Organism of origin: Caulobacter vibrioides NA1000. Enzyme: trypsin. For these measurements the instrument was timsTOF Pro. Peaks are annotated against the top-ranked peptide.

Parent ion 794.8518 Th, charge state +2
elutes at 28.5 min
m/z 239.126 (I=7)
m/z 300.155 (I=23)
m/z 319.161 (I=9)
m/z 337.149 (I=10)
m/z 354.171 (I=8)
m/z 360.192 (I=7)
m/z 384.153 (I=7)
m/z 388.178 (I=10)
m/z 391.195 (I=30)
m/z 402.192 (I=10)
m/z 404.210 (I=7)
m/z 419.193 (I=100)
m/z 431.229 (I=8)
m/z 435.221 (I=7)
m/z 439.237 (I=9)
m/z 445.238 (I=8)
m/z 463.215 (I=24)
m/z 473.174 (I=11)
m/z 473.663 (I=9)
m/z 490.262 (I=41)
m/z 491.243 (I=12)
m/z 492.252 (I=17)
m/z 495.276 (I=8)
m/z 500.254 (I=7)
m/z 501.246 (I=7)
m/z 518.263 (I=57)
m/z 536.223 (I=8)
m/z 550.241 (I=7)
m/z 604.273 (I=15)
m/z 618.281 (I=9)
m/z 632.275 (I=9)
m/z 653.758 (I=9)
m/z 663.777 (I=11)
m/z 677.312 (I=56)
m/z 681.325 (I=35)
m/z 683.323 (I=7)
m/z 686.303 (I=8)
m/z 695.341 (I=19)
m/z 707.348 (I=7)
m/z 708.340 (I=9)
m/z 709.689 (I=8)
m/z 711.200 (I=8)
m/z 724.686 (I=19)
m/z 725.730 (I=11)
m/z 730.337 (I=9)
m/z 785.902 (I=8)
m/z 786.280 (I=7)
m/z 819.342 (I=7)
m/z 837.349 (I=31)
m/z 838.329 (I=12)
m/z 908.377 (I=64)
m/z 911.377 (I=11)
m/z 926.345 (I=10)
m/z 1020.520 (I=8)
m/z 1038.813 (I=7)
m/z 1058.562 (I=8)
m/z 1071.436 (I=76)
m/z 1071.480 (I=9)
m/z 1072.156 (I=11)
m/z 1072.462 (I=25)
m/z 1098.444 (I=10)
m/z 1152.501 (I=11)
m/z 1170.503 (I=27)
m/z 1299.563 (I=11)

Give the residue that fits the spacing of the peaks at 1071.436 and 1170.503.
gap=99.067; residue=valine (V); residue mass=99.068

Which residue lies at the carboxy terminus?
Lysine, symbol K.

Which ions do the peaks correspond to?
404.210: y3, 491.243: y4, 677.312: y6, 837.349: y7, 908.377: y8, 1071.436: y9, 536.223: y9++, 1170.503: y10, 1299.563: y11, 419.193: b4, 518.263: b5, 681.325: b6, 1098.444: b10, 819.342: y7-H2O, 1152.501: y10-H2O, 500.254: b5-H2O, 391.195: a4, 490.262: a5, 300.155: internal AEV, 463.215: internal AEVY

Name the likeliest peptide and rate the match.
AFAEVYAC(+57.02)ADSQEK
Chance of being right: 99%
Other candidates: none

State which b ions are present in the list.
b4, b5, b6 and b10.

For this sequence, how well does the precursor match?
+1.0 ppm, based on a calculated m/z of 794.8510.

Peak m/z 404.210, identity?
The peak at m/z 404.210 belongs to y3, i.e. the last 3 residues (QEK), charge 1+.